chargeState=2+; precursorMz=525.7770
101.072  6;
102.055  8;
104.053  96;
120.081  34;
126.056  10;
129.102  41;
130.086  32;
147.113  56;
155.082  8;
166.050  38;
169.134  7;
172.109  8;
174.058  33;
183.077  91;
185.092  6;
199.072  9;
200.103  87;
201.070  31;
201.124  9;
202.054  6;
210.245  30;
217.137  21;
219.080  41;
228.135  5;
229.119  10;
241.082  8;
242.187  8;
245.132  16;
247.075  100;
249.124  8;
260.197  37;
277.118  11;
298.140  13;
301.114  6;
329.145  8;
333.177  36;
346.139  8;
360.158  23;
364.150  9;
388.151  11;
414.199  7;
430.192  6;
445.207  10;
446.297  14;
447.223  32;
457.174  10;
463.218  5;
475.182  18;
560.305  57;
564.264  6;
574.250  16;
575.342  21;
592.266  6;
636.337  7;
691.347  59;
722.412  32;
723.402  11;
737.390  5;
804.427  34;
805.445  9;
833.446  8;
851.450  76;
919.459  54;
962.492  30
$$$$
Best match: unassigned
Precursor neutral mass: 1049.539 Da

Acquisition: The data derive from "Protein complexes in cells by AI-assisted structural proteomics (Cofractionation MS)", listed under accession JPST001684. Material from Bacillus subtilis subsp. subtilis str. 168 was analysed. Sample conditions: strain: 168. Peptides were produced with trypsin as the protease. MS used: Q Exactive.